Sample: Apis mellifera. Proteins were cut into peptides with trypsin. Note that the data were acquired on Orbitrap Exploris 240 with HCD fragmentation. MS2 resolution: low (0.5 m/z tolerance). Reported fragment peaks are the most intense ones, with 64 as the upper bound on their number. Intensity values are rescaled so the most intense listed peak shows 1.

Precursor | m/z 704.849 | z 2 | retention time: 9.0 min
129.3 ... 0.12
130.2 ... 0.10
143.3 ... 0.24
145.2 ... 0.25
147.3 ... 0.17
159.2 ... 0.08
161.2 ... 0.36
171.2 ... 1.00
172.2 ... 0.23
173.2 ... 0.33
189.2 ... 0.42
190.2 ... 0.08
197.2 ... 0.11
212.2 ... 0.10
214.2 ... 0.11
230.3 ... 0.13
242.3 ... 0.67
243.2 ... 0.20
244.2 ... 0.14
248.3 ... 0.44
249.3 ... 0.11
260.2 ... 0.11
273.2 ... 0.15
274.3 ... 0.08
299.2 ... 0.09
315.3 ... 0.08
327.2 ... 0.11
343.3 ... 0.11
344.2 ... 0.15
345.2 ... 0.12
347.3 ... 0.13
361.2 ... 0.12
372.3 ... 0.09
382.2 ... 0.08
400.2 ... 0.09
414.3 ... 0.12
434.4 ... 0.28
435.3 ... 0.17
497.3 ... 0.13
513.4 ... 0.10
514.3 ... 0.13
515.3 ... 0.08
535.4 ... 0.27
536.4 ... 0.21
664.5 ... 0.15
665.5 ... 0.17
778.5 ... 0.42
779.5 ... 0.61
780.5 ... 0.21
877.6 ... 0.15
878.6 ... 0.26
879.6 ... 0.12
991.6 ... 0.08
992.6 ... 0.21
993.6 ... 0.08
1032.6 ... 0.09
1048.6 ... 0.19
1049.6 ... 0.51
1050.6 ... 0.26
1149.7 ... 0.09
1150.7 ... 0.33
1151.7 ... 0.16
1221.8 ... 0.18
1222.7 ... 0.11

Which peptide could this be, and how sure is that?
* STATGNVNETSVTK (confidence 99%)

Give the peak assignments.
129.3 y1-H2O
147.3 y1
161.2 a2
171.2 b2-H2O
189.2 b2
230.3 y2-H2O
242.3 b3-H2O
248.3 y2
260.2 b3
343.3 b4-H2O
347.3 y3
361.2 b4
400.2 b5-H2O
434.4 y4
514.3 b6-H2O
535.4 y5
664.5 y6
778.5 y7
877.6 y8
991.6 y9
1048.6 y10
1149.7 y11

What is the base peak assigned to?
The peak at m/z 171.2 comes from b2-H2O, that is, the first 2 residues (ST), charge 1+ after loss of water.

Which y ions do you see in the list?
y1, y2, y3, y4, y5, y6, y7, y8, y9, y10 and y11.